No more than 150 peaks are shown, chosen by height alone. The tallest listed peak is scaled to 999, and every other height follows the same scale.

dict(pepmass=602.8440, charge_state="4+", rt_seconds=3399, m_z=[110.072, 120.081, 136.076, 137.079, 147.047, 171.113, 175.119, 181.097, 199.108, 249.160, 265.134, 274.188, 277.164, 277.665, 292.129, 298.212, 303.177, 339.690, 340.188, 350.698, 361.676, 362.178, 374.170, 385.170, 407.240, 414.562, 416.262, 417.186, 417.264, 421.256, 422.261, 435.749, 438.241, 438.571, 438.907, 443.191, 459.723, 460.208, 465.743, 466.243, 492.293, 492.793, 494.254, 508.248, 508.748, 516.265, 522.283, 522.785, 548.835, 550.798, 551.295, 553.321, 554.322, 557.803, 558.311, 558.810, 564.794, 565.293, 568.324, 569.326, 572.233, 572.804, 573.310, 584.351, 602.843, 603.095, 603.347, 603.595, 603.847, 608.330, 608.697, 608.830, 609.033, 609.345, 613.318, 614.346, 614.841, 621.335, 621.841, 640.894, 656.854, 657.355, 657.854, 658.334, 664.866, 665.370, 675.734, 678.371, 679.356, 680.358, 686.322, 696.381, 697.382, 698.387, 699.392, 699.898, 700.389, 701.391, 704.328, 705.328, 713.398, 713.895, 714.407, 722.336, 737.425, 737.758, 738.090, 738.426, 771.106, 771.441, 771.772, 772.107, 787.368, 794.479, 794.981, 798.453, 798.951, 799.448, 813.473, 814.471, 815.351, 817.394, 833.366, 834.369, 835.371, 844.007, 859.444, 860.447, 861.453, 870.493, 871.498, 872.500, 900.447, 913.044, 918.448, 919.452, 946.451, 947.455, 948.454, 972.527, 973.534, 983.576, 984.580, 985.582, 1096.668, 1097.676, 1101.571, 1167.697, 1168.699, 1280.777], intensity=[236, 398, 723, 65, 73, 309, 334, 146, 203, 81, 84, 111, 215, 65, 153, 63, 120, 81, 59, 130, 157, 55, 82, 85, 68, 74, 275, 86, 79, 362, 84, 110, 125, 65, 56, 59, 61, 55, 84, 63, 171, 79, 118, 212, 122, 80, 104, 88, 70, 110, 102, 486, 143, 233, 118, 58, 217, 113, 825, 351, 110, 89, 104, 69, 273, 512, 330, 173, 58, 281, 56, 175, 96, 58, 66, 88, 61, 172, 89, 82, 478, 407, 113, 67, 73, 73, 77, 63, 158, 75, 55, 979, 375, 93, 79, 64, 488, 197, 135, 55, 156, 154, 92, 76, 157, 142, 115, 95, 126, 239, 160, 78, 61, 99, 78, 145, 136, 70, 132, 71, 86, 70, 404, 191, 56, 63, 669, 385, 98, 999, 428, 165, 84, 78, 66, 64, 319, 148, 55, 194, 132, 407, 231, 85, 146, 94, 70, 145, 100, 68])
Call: PTADSLHVGHLLALLGLFHLQR - almost certain, 99%
PTMs: none; Elemental formula: C111H178N32O28; Intensity explained: 56%; Protein match: Tyrosine--tRNA ligase, mitochondrial (YARS2, Q9Y2Z4); Location: 82-103; Species: Homo sapiens; Measured neutral mass: 2407.347 Da; Stretches of unproven order: A3-D4, S5-L6, G9-H10
Ions assigned: 110.072 immonium H | 120.081 immonium F | 171.113 a2 | 175.119 y1 | 181.097 b2-H2O | 199.108 b2 | 277.164 y4 2+ | 277.665 y4 2+ isotope | 298.212 internal LLA | 303.177 y2 | 350.698 y5 2+ | 361.676 b7 2+ | 362.178 b7 2+ isotope | 385.170 b4 | 407.240 y6 2+ | 414.562 b12 3+ | 416.262 y3 | 417.264 y3 isotope | 421.256 internal GHLL | 422.261 internal GHLL isotope | 435.749 y7 2+ | 438.241 b13 3+ | 438.571 b13 3+ isotope | 438.907 b13 3+ 2nd isotope | 492.293 y8 2+ | 492.793 y8 2+ isotope | 508.248 b10 2+ | 508.748 b10 2+ isotope | 548.835 y9 2+ | 553.321 y4 | 554.322 y4 isotope | 564.794 b11 2+ | 565.293 b11 2+ isotope | 584.351 y10 2+ | 602.843 precursor 4+ | 603.095 precursor 4+ isotope | 603.347 precursor 4+ 2nd isotope | 603.595 precursor 4+ 3rd isotope | 608.697 y16 3+ | 609.033 y16 3+ isotope | 621.335 b12 2+ | 621.841 b12 2+ isotope | 640.894 y11 2+ | 656.854 b13 2+ | 657.355 b13 2+ isotope | 657.854 b13 2+ 2nd isotope | 700.389 y5 | 701.391 y5 isotope | 713.398 b14 2+ | 713.895 b14 2+ isotope | 737.425 y20 3+ | 737.758 y20 3+ isotope | 738.090 y20 3+ 2nd isotope | 738.426 y20 3+ 3rd isotope | 771.106 y21 3+ | 771.441 y21 3+ isotope | 771.772 y21 3+ 2nd isotope | 772.107 y21 3+ 3rd isotope | 794.479 y14 2+ | 794.981 y14 2+ isotope | 798.453 b16 2+ | 798.951 b16 2+ isotope | 799.448 b16 2+ 2nd isotope | 813.473 y6 | 814.471 y6 isotope | 844.007 y15 2+ | 870.493 y7 | 871.498 y7 isotope | 872.500 y7 2nd isotope | 983.576 y8 | 984.580 y8 isotope | 985.582 y8 2nd isotope | 1096.668 y9 | 1097.676 y9 isotope | 1167.697 y10 | 1168.699 y10 isotope | 1280.777 y11

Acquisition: Organism(s): Homo sapiens. MS/MS fragmentation: HCD.